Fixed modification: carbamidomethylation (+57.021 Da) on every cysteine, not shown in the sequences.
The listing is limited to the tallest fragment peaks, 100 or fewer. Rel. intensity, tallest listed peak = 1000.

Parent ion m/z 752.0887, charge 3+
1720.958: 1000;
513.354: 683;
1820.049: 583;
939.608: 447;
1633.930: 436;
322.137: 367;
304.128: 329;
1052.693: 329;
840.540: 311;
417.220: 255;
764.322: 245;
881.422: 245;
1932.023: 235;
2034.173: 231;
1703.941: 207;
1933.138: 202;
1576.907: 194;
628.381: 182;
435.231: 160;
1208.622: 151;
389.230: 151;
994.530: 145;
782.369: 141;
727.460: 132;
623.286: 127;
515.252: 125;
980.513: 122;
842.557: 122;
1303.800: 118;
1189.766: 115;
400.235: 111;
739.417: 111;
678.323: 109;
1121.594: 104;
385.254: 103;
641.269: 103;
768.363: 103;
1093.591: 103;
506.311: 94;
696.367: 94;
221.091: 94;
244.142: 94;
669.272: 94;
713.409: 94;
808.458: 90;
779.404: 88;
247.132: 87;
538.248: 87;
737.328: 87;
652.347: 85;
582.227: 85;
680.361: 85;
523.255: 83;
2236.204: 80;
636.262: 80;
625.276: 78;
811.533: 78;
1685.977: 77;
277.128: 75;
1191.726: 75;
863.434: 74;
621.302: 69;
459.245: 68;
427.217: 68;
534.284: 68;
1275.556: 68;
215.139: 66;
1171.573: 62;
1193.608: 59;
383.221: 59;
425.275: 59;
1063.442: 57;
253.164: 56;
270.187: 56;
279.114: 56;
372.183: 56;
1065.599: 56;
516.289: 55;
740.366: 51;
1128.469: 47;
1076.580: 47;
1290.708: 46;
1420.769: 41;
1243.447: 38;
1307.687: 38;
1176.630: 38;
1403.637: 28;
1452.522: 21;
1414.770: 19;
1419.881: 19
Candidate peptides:
1. GYTLVSGGTDNHLVLVDLRPK - confident, 99%
PTMs: none | Calculated monoisotopic mass: 2253.2117 Da | Precursor mass error: +14.4 ppm | Backbone bonds with an ion: 14 of 20 | Order not shown by the fragments: G1-Y2, G8-D10, L18-K21
Matched peaks:
y16+ 1720.958
y4+ 513.354
y17+ 1820.049
y8+ 939.608
y15+ 1633.930
b3+ 322.137
b3-H2O+ 304.128
y9+ 1052.693
y7+ 840.540
b4-H2O+ 417.220
y19+ 2034.173
y16-NH3+ 1703.941
y18+ 1933.138
y14+ 1576.907
y5+ 628.381
b4+ 435.231
y6+ 727.460
y11+ 1303.800
y10+ 1189.766
b2+ 221.091
y15-H2O++ 808.458
b5+ 534.284
internal TL 215.139
b5-H2O+ 516.289

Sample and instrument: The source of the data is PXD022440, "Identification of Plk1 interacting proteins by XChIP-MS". This sample is of Xenopus laevis origin. The study asks which chromatin-bound and nuclear proteins interact with Polo-like kinase 1 during unperturbed DNA replication in Xenopus egg extracts. Sperm nuclei replicated in extract for 15 or 60 minutes were cross-linked, their chromatin was sheared, and it was immunoprecipitated with anti-Plk1 or pre-immune control serum before shotgun proteomics. Recorded for this sample: material: chromatin immunoprecipitate from sperm nuclei replicated in egg extract; extract: formaldehyde cross-linked chromatin immunoprecipitation, in-gel tryptic digest. Protease: trypsin. Spectrometer: TripleTOF 4600.